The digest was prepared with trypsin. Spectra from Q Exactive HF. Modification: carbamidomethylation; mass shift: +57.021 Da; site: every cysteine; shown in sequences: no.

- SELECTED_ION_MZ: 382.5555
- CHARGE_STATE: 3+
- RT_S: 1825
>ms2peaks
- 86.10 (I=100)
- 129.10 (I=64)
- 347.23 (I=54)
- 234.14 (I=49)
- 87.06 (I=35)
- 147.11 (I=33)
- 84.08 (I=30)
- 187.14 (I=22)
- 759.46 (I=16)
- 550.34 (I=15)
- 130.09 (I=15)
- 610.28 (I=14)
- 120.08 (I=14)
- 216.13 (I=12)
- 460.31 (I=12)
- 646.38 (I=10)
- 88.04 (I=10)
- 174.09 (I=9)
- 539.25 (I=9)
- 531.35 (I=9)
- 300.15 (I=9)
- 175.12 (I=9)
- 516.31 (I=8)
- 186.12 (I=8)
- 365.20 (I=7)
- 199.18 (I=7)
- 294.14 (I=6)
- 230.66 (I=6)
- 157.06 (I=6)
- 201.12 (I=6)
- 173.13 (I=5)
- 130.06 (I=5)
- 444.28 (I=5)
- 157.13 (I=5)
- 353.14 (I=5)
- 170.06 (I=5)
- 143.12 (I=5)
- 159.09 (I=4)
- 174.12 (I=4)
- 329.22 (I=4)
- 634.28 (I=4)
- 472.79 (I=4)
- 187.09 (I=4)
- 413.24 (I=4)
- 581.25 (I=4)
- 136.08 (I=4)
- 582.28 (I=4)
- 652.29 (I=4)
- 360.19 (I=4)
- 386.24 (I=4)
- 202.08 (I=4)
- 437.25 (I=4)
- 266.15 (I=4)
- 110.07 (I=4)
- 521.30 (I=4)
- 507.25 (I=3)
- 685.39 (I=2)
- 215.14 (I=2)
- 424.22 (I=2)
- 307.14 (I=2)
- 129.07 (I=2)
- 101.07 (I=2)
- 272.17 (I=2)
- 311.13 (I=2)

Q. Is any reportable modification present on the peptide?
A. No reportable modification.

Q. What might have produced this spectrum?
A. NSGKLDALISK
Confidence: 99%

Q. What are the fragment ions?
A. 86.10 = imm(L/I); 129.10 = y1-H2O; 347.23 = y3; 234.14 = y2; 87.06 = a1; 147.11 = y1; 84.08 = imm(K-NH3); 759.46 = y7; 130.09 = y1-NH3; 216.13 = y2-H2O; 460.31 = y4; 646.38 = y6; 88.04 = imm(D); 174.09 = a2; 531.35 = y5; 300.15 = LDA internal; 516.31 = y10²⁺; 186.12 = GK internal; 230.66 = y4²⁺; 201.12 = IS internal; 173.13 = IS-CO internal; 444.28 = y8²⁺; 174.12 = y3²⁺; 329.22 = y3-H2O; 472.79 = y9²⁺; 413.24 = LDAL internal; 386.24 = SGKL internal; 202.08 = b2